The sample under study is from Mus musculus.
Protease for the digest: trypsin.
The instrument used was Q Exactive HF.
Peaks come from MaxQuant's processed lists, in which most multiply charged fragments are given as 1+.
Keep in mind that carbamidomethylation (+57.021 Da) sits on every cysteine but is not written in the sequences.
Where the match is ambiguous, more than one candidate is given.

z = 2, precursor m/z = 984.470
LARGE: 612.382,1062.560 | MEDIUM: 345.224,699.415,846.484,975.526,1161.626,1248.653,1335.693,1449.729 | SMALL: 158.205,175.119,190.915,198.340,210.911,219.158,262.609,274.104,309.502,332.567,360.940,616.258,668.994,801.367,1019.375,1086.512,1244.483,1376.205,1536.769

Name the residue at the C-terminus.
R, that is, arginine.

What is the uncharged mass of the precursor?
From (m/z − 1.00728) × 2 we get 1966.925 Da.

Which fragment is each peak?
175.119: y1 +R
345.224: y3 +GI
612.382: y6 +PGI
699.415: y7 +S
846.484: y8 +F
975.526: y9 +E
1062.560: y10 +S
1161.626: y11 +V
1248.653: y12 +S
1335.693: y13 +S
1449.729: y14 +N
1536.769: y15 +S
274.104: internal SEG

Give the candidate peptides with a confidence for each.
* GTSEGSNSSVSEFSPGIGIR (99%)

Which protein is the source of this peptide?
NEDD4-binding protein 2-like 2 (N4bp2, F8VQG7), residues 1077 to 1096.

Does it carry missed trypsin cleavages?
Missed cleavages: none.